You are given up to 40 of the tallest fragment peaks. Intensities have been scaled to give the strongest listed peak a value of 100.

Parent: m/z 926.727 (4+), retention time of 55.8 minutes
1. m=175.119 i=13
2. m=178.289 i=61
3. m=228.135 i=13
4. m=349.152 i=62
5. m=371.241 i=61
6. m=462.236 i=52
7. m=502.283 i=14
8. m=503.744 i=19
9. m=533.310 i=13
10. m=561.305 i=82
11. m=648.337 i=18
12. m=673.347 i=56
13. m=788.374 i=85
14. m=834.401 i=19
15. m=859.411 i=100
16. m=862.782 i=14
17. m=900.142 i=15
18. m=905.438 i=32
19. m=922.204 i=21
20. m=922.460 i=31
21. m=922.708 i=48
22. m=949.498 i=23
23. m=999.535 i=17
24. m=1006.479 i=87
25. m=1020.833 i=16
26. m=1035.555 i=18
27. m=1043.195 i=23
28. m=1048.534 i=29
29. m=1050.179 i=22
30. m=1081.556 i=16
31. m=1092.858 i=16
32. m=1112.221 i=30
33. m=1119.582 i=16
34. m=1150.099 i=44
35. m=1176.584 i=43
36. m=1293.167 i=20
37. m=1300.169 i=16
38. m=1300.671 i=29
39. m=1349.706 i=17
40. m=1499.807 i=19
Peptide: GYQLVSDAASLNSVTEANQQKPLLGLFADGNMPVR
Certainty: confident
Chemical formula: C161H259N45O53S | Theoretical neutral mass: 3702.8676 Da | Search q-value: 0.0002 | Stretches of unproven order: G1-Q3, D7-A8, S10-L11, N12-V14, T15-A17, N18-K21, P22-L24, G30-N31, P33-V34
Matched peaks: 859.411 is y8, 1006.479 is y9, 788.374 is y7, 561.305 is b5, 349.152 is b3, 371.241 is y3, 673.347 is y6, 462.236 is b4, 1150.099 is y21^2, 1176.584 is y11, 905.438 is b9, 1048.534 is y30^3, 1300.671 is y24^2 M+1, 1293.167 is b25^2, 503.744 is y9^2, 1499.807 is y14, 834.401 is b8, 648.337 is b6, 999.535 is y18^2, 1349.706 is b26^2, 1081.556 is y31^3, 1300.169 is y24^2, 502.283 is y4, 228.135 is internal LN, 175.119 is y1, 533.310 is a5

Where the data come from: Organism of origin: Escherichia coli. Whole-cell cross-linking of E. coli, RpoB pull-down, digestion, peptide size-exclusion chromatography fractionation; LC-MS/MS on Orbitrap Fusion Lumos. Conditions of this sample: fraction: peptide SEC fraction 6. The enzyme used for digestion was trypsin. Recorded with HCD fragmentation (instrument: Orbitrap Fusion Lumos).